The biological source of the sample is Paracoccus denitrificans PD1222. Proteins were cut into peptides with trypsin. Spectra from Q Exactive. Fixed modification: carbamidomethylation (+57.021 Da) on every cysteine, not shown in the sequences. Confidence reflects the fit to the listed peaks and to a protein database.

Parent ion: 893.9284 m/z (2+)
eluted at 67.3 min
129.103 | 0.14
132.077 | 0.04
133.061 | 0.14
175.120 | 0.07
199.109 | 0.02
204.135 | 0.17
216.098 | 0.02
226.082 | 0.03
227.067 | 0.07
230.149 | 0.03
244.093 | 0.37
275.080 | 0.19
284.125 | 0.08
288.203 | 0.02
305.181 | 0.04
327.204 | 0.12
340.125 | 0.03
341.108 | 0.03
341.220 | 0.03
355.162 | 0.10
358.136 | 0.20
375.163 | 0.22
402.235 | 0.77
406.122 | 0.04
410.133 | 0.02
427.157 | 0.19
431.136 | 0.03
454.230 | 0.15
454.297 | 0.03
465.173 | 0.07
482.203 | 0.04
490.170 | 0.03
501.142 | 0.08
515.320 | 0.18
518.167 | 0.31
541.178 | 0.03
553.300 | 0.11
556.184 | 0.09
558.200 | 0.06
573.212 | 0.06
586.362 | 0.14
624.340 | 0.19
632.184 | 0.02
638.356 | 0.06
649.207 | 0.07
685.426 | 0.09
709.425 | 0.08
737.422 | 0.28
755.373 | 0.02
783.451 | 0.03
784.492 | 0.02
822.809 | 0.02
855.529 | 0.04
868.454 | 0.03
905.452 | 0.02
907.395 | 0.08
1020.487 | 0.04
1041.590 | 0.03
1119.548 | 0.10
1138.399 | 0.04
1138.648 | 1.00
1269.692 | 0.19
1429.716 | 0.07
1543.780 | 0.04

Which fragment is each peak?
204.135 y2, 305.181 y3, 402.235 y4, 515.320 y5, 586.362 y6, 685.426 y7, 784.492 y8, 855.529 y9, 1041.590 y11, 1138.648 y12, 1269.692 y13, 1429.716 y14, 1543.780 y15, 244.093 b2, 358.136 b3, 518.167 b4, 649.207 b5, 226.082 b2-H2O, 227.067 b2-NH3, 340.125 b3-H2O, 341.108 b3-NH3, 501.142 b4-NH3, 632.184 b5-NH3, 216.098 a2, 490.170 a4, 199.109 int(PT), 230.149 int(TK), 275.080 int(NC), 284.125 int(PGE), 327.204 int(PTK), 341.220 int(AVVA), 355.162 int(PGEA), 406.122 int(NCM), 454.230 int(PGEAV), 553.300 int(PGEAVV)

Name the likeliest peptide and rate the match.
DQNCMPGEAVVALPTKG
Est. probability: 99%

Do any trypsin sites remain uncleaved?
1, namely after K16.